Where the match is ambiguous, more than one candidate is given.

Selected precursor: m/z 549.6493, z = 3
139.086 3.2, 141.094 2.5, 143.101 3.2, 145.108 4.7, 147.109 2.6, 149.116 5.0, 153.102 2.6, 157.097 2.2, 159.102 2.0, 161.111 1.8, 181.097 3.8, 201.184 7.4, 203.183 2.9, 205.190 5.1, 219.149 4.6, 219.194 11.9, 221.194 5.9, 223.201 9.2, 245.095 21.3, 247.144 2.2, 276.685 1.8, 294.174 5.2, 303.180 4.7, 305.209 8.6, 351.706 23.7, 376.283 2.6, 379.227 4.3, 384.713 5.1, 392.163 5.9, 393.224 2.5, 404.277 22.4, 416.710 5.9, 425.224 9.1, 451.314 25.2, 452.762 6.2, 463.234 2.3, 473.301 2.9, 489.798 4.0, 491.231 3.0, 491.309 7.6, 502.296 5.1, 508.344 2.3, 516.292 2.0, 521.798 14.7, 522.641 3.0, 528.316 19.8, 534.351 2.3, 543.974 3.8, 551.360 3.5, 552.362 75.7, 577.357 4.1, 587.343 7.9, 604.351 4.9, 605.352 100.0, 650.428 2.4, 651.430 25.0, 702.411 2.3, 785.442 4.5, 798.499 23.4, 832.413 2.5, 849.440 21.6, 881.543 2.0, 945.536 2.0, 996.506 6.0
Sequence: (itraq8)-VSNPM(ox)FVTK(itraq8)
Match confidence: 99%
Could also be: n/a
Modified residues: an iTRAQ 8-plex tag on the N-terminus, oxidation on M5 and an iTRAQ 8-plex tag on K9; Molecular formula: C60[13C]14H123N17[15N]2O20S; Mass error: -3.8 ppm; Explained intensity: 72%; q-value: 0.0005; From protein: Uncharacterized protein (PTTT1_LOCUS52371, A0A8J9X8J5); Location: 59-67; Species: Phaeodactylum tricornutum; Neutral mass: 1645.926 Da; Residues whose order the peaks leave open: none
Peak labels:
605.352  b3
552.362  y2
451.314  y1
651.430  y3
798.499  y4
404.277  b1
849.440  b5
245.095  int(PM(ox))
528.316  parent-CH4SO^3
521.798  y6^2
305.209  tag ion
587.343  b3-H2O
491.309  b2
996.506  b6
392.163  int(PM(ox)F)
219.149  int(FV-CO)
785.442  b5-CH4SO
577.357  a3
489.798  y6-CH4SO^2
543.974  parent-NH3^3
491.231  int(PM(ox)FV)
473.301  b2-H2O
376.283  a1
832.413  b5-NH3
702.411  b4
534.351  y2-H2O
247.144  int(FV)
945.536  y5
276.685  y2^2

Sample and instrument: Source organism: Phaeodactylum tricornutum. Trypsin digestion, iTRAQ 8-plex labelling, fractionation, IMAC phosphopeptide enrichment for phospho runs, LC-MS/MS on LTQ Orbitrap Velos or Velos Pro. Sample details: material: cells. Digestion: trypsin. The experiment used LTQ Orbitrap Velos as its mass spectrometer.